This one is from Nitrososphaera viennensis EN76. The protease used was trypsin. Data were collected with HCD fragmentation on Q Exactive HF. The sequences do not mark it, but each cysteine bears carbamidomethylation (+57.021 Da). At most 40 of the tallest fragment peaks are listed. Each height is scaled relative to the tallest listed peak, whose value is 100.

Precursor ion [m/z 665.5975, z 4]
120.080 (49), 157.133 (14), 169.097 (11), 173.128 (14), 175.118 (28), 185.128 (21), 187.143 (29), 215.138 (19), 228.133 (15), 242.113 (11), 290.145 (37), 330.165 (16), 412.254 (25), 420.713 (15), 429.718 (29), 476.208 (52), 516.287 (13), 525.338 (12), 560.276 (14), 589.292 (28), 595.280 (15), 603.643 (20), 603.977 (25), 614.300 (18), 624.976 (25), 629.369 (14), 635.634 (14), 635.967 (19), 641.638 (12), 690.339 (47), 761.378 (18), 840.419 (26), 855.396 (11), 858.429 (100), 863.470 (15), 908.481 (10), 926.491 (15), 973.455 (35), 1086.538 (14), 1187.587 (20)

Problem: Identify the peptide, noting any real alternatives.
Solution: IAINLGSSSTVGATSITLDPATIADDR
Reliability: 0.99

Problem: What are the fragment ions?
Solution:
* 175.118 = y1
* 290.145 = y2
* 476.208 = y4
* 589.292 = y5
* 690.339 = y6
* 761.378 = y7
* 858.429 = y8
* 429.718 = y8^2
* 973.455 = y9
* 1086.538 = y10
* 1187.587 = y11
* 185.128 = b2
* 412.254 = b4
* 525.338 = b5
* 840.419 = y8-18
* 420.713 = y8-18^2
* 926.491 = b10-18
* 157.133 = a2
* 169.097 = PA internal
* 187.143 = IT-28 internal
* 215.138 = IT internal
* 228.133 = IN internal
* 330.165 = TLD internal

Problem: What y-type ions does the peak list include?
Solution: y1, y2, y4, y5, y6, y7, y8, y9, y10 and y11.

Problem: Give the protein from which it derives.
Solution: Uncharacterized protein (NVIE_016740, A0A060HS03), residues 404 to 430.

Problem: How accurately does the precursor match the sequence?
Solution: Calculated m/z 665.6001 implies an error of -3.9 ppm.

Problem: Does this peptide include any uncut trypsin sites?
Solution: No site was missed.